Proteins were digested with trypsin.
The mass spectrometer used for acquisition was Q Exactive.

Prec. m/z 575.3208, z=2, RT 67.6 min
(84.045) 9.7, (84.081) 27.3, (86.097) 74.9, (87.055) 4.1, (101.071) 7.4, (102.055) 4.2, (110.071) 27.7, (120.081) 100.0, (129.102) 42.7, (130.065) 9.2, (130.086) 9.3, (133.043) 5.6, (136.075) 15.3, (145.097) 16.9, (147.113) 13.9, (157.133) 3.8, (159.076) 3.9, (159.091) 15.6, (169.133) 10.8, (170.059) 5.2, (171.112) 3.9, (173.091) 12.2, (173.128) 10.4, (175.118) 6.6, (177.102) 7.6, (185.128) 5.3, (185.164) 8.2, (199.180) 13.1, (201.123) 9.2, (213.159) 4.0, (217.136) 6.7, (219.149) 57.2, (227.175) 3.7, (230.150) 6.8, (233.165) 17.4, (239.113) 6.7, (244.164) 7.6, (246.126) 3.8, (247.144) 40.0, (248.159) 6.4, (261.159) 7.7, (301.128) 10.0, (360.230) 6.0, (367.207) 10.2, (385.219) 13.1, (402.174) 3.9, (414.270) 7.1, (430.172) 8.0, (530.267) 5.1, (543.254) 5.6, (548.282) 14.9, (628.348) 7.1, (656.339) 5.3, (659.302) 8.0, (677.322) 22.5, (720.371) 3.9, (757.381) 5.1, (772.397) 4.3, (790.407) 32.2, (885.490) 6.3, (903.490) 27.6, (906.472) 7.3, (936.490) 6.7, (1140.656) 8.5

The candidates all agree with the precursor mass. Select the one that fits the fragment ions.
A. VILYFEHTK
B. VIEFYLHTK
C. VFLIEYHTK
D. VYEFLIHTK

C; VFLIEYHTK.

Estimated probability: 0.99
Peak labels:
147.113  y1
248.159  y2
385.219  y3
548.282  y4
677.322  y5
790.407  y6
903.490  y7
247.144  b2
360.230  b3
129.102  y1-H2O
130.086  y1-NH3
230.150  y2-H2O
367.207  y3-H2O
530.267  y4-H2O
772.397  y6-H2O
885.490  y7-H2O
219.149  a2
199.180  int(LI-CO)
227.175  int(LI)
233.165  int(FL-CO)
239.113  int(HT)
261.159  int(FL)
301.128  int(YH)
402.174  int(YHT)
430.172  int(EYH)
543.254  int(IEYH)
84.045  E-H2O immonium
84.081  K-NH3 immonium
86.097  L/I immonium
102.055  E immonium
110.071  H immonium
120.081  F immonium
136.075  Y immonium